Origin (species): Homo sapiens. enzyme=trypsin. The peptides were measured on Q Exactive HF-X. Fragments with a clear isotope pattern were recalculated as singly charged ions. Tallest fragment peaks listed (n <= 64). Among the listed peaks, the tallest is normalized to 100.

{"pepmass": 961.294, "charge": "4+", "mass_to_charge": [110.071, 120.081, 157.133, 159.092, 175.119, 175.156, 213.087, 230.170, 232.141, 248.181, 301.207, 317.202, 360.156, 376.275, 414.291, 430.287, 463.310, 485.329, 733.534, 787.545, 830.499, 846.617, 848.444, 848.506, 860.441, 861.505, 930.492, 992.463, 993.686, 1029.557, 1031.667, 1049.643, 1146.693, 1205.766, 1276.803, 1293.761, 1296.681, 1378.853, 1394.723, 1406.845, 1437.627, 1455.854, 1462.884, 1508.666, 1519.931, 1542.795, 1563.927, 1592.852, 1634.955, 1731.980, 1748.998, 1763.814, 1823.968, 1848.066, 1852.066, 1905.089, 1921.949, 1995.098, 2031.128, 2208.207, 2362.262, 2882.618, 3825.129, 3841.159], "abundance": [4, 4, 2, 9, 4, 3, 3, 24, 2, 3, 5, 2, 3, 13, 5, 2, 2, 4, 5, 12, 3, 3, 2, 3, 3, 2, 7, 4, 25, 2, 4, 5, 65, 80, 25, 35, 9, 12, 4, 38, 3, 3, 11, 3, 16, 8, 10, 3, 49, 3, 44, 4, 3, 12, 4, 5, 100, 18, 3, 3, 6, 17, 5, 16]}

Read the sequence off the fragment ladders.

The precursor at m/z 961.294, charge 4+, has a neutral mass of 3841.147 Da.

Reading the y ions from the C-terminus, with water plus a proton (19.018) as the start:
y1 376.275: +357.257 = K(+229.16)
y2 733.534: +357.259 = K(+229.16)
y3 846.617: +113.083 = L/I
y4 993.686: +147.069 = F
y6 1205.766: +212.080 = possibly D + P
y7 1276.803: +71.037 = A
y8 1462.884: +186.081 = W
y9 1563.927: +101.043 = T
y? 1995.098: +431.171 = a gap (residues unknown)
y? 2208.207: +213.109 = possibly G + R, or N + V
Difference between MH+ and the last y ion: 1633.95 = a gap (residues unknown)

b-ion series, N-terminus onward, starting at 1.007 (a proton):
b1 317.202: +316.195 = S with the terminal +229.16
b2 430.287: +113.085 = L/I
b3 787.545: +357.258 = K(+229.16)
b5 1031.667: +244.122 = possibly F + P, or L/I + M
b6 1146.693: +115.026 = D
b7 1293.761: +147.068 = F
b8 1406.845: +113.084 = L/I
b9 1519.931: +113.086 = L/I
b10 1634.955: +115.024 = D
b11 1748.998: +114.043 = N
b12 1848.066: +99.068 = V
b13 1905.089: +57.023 = G

Across the two ladders, b 1905.089 to the complement of y 1563.927: 374.15 = a gap (residues unknown)

So far the sequence reads [TMT6plex]-SLK[TMT6plex](244.122 Da)DFLLDNVG(374.15 Da)TWA(212.080 Da)FLK[TMT6plex]K[TMT6plex], with masses in place of the unread parts. Mass does not tell L from I, so L stands for either.

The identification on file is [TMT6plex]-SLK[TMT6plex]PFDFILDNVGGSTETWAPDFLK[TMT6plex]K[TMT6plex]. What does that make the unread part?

Gap 244.122 -> PF (244.121)
Gap 374.15 -> GSTE (374.144)
Gap 212.080 -> PD (212.080)
Peptide mass: 3841.148 Da (calculated).

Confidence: almost certain
Annotation: y6 = 1205.77, b6 = 1146.69, b10 = 1634.96, b11 = 1749.00, b8 = 1406.85, b7 = 1293.76, y7 = 1276.80, y4 = 993.69, whole tag = 230.17, y14 = 1995.10, b9 = 1519.93, y1 = 376.28, a8 = 1378.85, b3 = 787.55, b12 = 1848.07, y8 = 1462.88, y9 = 1563.93, imm W = 159.09, b18-H2O = 2362.26, y2 = 733.53, b13 = 1905.09, imm F = 120.08, b5 = 1031.67, int PDFLK[TMT6plex] = 830.50, int PD = 213.09, b11-NH3 = 1731.98, y3 = 846.62, b15-H2O = 2031.13, y16 = 2208.21, int PFD = 360.16, b2 = 430.29, b1 = 317.20